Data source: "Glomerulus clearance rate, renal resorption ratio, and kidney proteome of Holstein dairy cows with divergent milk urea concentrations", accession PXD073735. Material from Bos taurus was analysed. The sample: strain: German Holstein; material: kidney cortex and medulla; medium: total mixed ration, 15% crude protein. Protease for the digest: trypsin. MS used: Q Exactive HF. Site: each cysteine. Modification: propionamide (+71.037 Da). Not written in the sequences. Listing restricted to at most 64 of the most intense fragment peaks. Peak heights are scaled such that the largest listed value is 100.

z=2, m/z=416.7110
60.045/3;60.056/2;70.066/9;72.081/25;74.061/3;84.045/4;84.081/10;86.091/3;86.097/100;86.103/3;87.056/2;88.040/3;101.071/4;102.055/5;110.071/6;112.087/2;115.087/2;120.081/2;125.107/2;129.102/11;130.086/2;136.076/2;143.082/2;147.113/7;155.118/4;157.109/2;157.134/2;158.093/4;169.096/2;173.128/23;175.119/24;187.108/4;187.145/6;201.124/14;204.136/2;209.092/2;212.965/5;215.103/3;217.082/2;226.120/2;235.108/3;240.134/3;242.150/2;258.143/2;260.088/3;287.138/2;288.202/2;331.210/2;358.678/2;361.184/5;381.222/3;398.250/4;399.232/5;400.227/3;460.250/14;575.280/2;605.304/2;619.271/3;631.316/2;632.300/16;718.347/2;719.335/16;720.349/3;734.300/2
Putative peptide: LSGDVGER, 0.99
PTMs: none
Monoisotopic mass: 831.4086 Da
Intensity explained: 67%
From protein: Kinesin family member 13B (KIF13B, A0A3Q1NM85)
Location: 977-984
Neutral mass: 831.407 Da
Annotated peaks:
- y1 +R, 175.119
- y3 +GE, 361.184
- y4 +V, 460.250
- y5 +D, 575.280
- y6 +G, 632.300
- y7 +S, 719.335
- b2 +LS, 201.124
- b3 +G, 258.143
- y1-H2O, 157.109
- y1-NH3, 158.093
- y2-NH3, 287.138
- b3-H2O, 240.134
- a2, 173.128
- DV-CO internal, 187.108
- DV internal, 215.103
- SGD internal, 260.088
- imm(S), 60.045
- imm(V), 72.081
- imm(E-H2O), 84.045
- imm(L/I), 86.097
- imm(D), 88.040
- imm(E), 102.055
- imm(R-NH3), 112.087